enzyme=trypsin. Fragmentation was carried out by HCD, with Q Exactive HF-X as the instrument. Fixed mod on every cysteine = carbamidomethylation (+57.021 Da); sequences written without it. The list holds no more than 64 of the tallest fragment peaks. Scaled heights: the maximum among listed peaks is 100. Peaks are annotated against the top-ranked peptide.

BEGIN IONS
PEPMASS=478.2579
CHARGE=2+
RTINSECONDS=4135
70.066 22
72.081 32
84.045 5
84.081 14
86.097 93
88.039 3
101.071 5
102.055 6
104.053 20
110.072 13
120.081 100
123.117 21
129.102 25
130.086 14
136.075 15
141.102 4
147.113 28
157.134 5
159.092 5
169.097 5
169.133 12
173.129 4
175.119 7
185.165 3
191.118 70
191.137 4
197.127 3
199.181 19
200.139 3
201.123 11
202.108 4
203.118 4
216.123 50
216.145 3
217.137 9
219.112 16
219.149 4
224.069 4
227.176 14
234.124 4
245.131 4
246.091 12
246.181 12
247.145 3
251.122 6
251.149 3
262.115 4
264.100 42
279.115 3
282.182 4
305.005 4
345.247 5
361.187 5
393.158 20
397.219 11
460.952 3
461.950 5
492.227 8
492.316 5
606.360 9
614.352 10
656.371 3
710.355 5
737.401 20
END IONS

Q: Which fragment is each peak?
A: 147.113 [y1] | 246.181 [y2] | 345.247 [y3] | 492.316 [y4] | 606.360 [y5] | 737.401 [y6] | 219.112 [b2] | 129.102 [y1-H2O] | 130.086 [y1-NH3] | 191.118 [a2] | 361.187 [internal NFV] | 393.158 [internal FMN] | 492.227 [internal MNFV] | 72.081 [V immonium] | 84.081 [K-NH3 immonium] | 104.053 [M immonium] | 120.081 [F immonium]

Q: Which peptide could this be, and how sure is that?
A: AFMNFVVK, probability 99%

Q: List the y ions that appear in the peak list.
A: y1, y2, y3, y4, y5 and y6.

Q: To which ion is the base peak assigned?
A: m/z 120.081 represents F immonium, namely the immonium ion of phenylalanine.

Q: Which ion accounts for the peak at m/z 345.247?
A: The peak at m/z 345.247 is assigned to y3, which represents the last 3 residues (VVK), charge 1+.